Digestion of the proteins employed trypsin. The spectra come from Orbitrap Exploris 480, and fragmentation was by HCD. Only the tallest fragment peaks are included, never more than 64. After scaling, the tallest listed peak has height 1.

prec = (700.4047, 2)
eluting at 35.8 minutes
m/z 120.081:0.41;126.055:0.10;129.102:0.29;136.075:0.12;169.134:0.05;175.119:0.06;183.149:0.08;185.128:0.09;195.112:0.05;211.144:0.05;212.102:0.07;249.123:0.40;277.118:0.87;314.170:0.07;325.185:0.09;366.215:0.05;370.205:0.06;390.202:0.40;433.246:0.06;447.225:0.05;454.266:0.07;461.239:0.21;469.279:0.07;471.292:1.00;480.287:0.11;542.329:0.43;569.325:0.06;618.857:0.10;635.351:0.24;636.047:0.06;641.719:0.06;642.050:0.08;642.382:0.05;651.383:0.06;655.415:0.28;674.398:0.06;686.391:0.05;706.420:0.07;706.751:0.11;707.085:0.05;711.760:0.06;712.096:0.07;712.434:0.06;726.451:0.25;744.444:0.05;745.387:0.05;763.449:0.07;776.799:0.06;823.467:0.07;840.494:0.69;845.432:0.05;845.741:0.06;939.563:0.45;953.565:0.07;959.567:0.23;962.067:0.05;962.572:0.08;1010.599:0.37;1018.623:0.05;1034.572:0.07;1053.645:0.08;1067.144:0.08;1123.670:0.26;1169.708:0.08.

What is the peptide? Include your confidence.
#1 FELAVNALAPNIK 0.99

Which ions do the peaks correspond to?
* 120.081 = immonium F
* 129.102 = y1-H2O
* 185.128 = int. LA
* 212.102 = int. PN
* 249.123 = a2
* 277.118 = b2
* 314.170 = int. ELA
* 325.185 = int. PNI
* 370.205 = int. NALA
* 390.202 = b3
* 433.246 = a4
* 454.266 = y4-NH3
* 461.239 = b4
* 471.292 = y4
* 542.329 = y5
* 655.415 = y6
* 726.451 = y7
* 745.387 = b7
* 823.467 = y8-NH3
* 840.494 = y8
* 939.563 = y9
* 1010.599 = y10